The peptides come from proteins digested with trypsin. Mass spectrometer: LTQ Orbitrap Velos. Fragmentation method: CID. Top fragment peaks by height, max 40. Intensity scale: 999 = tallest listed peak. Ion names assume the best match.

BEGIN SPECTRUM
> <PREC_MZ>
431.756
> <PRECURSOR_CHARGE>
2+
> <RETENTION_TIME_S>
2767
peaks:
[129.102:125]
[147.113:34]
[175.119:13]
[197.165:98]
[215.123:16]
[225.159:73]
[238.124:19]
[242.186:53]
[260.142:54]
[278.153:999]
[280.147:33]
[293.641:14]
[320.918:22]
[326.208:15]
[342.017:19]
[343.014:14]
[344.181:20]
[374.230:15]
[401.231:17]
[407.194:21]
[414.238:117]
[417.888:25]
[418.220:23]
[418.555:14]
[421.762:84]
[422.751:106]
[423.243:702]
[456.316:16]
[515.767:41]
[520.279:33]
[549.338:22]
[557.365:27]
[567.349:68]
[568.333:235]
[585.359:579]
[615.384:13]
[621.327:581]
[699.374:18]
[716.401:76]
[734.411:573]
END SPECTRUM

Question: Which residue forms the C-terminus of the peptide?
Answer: Residue: lysine (K).

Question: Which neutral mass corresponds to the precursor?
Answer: First m/z − 1.00728, then × 2: 861.497 Da.

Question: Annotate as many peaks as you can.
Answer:
129.102 y_1-H2O
147.113 y_1
225.159 b_2-NH3
242.186 b_2
260.142 y_2-H2O
278.153 y_2
326.208 b_3-NH3
344.181 TIE internal
407.194 y_3
422.751 precursor-H2O^2
423.243 precursor-NH3^2
456.316 b_4
520.279 y_4
557.365 a_5
567.349 b_5-H2O
568.333 b_5-NH3
585.359 b_5
621.327 y_5
699.374 b_6-NH3
716.401 b_6
734.411 y_6

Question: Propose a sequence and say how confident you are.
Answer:
1. KITIEMK | secure, 99%

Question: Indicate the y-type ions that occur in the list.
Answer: y1, y2, y3, y4, y5 and y6.

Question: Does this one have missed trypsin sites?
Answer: 1 in total, after K1.